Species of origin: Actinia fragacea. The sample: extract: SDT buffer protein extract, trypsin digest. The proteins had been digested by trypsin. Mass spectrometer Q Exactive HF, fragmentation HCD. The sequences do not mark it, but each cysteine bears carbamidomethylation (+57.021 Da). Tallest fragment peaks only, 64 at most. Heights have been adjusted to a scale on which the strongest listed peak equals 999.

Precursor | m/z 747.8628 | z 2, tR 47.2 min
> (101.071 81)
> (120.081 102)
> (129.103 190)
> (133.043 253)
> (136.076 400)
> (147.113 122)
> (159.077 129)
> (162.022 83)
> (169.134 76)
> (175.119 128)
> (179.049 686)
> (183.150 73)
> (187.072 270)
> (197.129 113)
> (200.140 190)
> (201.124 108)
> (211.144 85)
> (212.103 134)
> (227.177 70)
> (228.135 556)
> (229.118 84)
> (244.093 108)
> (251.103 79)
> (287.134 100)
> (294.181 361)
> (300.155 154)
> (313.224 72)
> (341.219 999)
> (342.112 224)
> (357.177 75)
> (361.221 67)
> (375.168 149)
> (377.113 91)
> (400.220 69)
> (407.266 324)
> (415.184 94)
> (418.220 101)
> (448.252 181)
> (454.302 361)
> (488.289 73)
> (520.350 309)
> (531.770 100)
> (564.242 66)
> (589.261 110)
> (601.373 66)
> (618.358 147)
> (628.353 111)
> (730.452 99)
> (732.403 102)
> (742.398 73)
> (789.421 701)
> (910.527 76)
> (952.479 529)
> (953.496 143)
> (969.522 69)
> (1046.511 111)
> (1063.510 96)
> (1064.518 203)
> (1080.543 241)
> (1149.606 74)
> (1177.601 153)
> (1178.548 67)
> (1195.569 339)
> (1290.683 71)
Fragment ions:
mz,ion
175.119,y1 +R
361.221,y3 +SV
448.252,y4 +S
618.358,y6 +GL
732.403,y7 +N
789.421,y8 +G
952.479,y9 +Y
1080.543,y10 +Q
1195.569,y11 +D
187.072,b2 +DA
300.155,b3 +L
415.184,b4 +D
1063.510,y10-NH3
531.770,y10-H2O++
1178.548,y11-NH3
159.077,a2
357.177,int. LDQ
101.071,immonium Q
136.076,immonium Y
Best candidate: DALDQYGNGLSSVR (confidence 0.99)
Modifications: none
Formula: C62H99N19O24
Calculated monoisotopic mass: 1493.7110 Da
Precursor error: +0.0 ppm
Matched intensity: 33%
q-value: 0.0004
From protein: 2-amino-3-ketobutyrate coenzyme A ligase, mitochondrial (LOC116306389, A0A6P8J2K4)
Measured neutral mass: 1493.711 Da
Order not fixed by the main ion series: D1-A2, G9-L10, S12-V13